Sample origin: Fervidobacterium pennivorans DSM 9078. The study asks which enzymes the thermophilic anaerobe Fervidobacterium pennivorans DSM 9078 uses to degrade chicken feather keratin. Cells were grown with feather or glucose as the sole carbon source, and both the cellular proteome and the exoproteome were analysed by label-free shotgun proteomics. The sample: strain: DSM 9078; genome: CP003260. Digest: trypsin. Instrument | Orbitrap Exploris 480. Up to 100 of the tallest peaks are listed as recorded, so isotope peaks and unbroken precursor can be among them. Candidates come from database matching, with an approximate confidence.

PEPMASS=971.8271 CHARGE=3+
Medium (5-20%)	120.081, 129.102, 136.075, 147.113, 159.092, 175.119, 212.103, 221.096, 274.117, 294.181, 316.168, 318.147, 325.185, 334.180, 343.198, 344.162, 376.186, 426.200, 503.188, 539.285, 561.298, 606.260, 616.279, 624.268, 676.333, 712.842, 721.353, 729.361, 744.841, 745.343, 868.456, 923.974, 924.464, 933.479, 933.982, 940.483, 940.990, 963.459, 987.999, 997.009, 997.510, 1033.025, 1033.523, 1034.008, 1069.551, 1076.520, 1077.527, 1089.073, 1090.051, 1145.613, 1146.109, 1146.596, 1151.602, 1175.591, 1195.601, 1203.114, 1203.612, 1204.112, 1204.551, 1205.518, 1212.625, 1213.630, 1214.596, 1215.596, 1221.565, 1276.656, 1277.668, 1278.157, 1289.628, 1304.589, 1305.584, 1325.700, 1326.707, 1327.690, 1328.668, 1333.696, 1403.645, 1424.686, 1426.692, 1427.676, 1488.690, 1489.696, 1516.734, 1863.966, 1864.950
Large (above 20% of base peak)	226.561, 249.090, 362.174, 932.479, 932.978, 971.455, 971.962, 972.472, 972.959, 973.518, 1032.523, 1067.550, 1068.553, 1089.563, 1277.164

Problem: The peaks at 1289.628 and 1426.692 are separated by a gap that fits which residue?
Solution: Subtraction gives 137.064, which matches the residue mass of histidine (H) (137.059).

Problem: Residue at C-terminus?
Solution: K = lysine.

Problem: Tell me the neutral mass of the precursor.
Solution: Take the m/z, subtract 1.00728, multiply what remains by 3, and you get 2912.459 Da.

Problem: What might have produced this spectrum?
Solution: M[+15.9949]TIFDIIAEPLNIHNVGTLEDREEK
Estimated probability: 0.99
Could also be: nothing close

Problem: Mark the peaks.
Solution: 120.081 = Imm-F, 129.102 = y1-H2O, 147.113 = y1, 221.096 = a2, 249.090 = b2, 325.185 = internal PLN, 334.180 = a3, 344.162 = b3-H2O, 362.174 = b3, 376.186 = internal IFD, 561.298 = y4, 606.260 = b5-H2O, 624.268 = b5, 676.333 = y5, 923.974 = y16-NH3^2, 932.479 = y16^2, 932.978 = y16^2 M+1, 933.479 = y16^2 M+2, 933.982 = y16^2 M+3, 987.999 = y17-H2O^2, 997.009 = y17^2, 997.510 = y17^2 M+1, 1032.523 = y18^2, 1033.025 = y18^2 M+1, 1033.523 = y18^2 M+2, 1076.520 = y9, 1077.527 = y9 M+1, 1089.073 = y19^2, 1145.613 = y20^2, 1146.109 = y20^2 M+1, 1175.591 = y10, 1203.114 = y21^2, 1203.612 = y21^2 M+1, 1204.112 = y21^2 M+2, 1276.656 = y22^2, 1277.164 = y22^2 M+1, 1277.668 = y22^2 M+2, 1289.628 = y11, 1426.692 = y12, 1863.966 = y16

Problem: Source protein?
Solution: Oligopeptide/dipeptide ABC transporter, ATP-binding protein (Ferpe_1458, H9UDD4), residues 111 to 135.